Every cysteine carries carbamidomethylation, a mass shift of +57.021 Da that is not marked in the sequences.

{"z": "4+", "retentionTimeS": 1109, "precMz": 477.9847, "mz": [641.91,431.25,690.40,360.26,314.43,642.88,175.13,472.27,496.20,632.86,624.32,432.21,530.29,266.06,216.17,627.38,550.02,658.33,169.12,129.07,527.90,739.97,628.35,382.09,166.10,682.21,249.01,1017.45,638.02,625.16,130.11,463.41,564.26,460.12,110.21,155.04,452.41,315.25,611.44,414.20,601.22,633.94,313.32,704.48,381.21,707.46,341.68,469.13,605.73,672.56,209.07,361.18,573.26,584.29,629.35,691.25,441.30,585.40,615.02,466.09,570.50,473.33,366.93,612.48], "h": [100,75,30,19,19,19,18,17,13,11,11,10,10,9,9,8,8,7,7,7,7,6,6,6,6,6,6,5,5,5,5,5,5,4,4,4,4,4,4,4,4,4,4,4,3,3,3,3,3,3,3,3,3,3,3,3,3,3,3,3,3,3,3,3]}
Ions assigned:
| m/z | ion |
|---|---|
| 175.13 | y1 +R |
| 360.26 | y3 +GK |
| 431.25 | y4 +A |
| 216.17 | y4 2+ |
| 530.29 | y5 +V |
| 627.38 | y6 +P |
| 314.43 | y6 2+ |
| 707.46 | y13 2+ |
| 472.27 | y13 3+ |
| 266.06 | b2 +HQ |
| 381.21 | b3 +D |
| 496.20 | b4 +D |
| 682.21 | b6 +EG |
| 527.90 | b9 2+ +ESR |
| 584.29 | b10 2+ +I |
| 641.91 | b11 2+ +D |
| 690.40 | b12 2+ +P |
| 739.97 | b13 2+ +V |
| 414.20 | y4-NH3 |
| 632.86 | b11-H2O 2+ |
| 361.18 | y3 13C |
| 432.21 | y4 13C |
Best candidate: HQDDEGESRIDPVAGKR (confidence 0.99)
Formula: C77H125N27O30
Monoisotopic mass: 1907.9086 Da
Intensity explained: 66%
Backbone bonds with an ion: 11 of 16
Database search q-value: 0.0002
Protein match: Cysteine--tRNA ligase (cysS, A0A7Y7QTJ6)
Neutral mass: 1907.910 Da

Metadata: The study covers Rhizobium sp. Leaf68 and Sphingomonas sp. Leaf257. The digestion used trypsin. Measured on Orbitrap Fusion (HCD). Expect fragment mass errors of up to 0.5 m/z.